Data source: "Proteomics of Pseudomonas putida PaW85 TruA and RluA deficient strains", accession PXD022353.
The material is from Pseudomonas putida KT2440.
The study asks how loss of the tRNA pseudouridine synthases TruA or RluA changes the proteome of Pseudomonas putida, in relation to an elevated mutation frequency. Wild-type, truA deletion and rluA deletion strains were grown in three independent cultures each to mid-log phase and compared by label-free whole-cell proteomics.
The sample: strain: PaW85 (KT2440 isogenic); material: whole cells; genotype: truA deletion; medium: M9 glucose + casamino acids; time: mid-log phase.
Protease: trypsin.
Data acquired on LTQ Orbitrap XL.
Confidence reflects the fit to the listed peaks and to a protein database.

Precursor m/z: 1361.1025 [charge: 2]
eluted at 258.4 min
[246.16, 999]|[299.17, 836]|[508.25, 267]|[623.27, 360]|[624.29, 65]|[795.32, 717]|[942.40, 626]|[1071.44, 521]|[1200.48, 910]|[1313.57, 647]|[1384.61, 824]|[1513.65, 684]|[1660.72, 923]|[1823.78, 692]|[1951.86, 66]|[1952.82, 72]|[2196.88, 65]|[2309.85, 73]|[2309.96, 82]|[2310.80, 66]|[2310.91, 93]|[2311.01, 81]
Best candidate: GQLLNDEQYFEALEEFGDDFDAR, probability 99%
Chemical formula: C120H169N29O44; Calculated mass: 2720.1878 Da; Error: +1.0 ppm; Backbone bonds with an ion: 15 of 22; Protein's organism: Pseudomonas putida
Identified fragments: 246.16 y2, 508.25 y4, 623.27 y5, 795.32 y7, 942.40 y8, 1071.44 y9, 1200.48 y10, 1313.57 y11, 1384.61 y12, 1513.65 y13, 1660.72 y14, 1823.78 y15, 1951.86 y16, 2309.96 y19, 299.17 b3